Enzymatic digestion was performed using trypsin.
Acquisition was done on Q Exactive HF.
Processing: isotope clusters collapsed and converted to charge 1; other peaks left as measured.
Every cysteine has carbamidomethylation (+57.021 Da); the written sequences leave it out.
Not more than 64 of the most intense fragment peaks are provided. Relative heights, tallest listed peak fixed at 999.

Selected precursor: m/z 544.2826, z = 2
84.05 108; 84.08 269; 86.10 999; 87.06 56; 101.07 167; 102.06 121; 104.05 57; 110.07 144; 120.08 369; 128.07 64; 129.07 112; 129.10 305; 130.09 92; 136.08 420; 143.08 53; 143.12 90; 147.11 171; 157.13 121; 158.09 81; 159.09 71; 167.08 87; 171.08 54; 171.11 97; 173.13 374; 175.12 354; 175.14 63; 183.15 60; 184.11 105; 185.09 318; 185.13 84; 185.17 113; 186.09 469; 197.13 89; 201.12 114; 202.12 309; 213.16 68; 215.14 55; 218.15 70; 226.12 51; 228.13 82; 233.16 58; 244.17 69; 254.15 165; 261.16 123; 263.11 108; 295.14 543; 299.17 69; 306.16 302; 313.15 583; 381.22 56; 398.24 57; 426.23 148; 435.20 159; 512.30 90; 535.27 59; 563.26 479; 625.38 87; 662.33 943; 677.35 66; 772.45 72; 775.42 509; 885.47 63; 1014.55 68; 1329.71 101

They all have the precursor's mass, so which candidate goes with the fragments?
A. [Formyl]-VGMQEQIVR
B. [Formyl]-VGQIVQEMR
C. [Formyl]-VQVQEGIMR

B

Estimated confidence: 0.85
Annotated peaks: 84.05 is imm. E-H2O | 86.10 is imm. L/I | 101.07 is imm. Q | 102.06 is imm. E | 104.05 is imm. M | 128.07 is b1 | 158.09 is y1-NH3 | 167.08 is b2-H2O | 175.12 is y1 | 185.09 is b2 | 185.17 is int(IV-CO) | 186.09 is int(GQ) | 213.16 is int(IV) | 228.13 is int(VQ) | 295.14 is b3-H2O | 299.17 is int(GQI) | 306.16 is y2 | 313.15 is b3 | 398.24 is a4 | 426.23 is b4 | 435.20 is y3 | 535.27 is prec-H2O++ | 563.26 is y4 | 662.33 is y5 | 775.42 is y6 | 885.47 is y7-H2O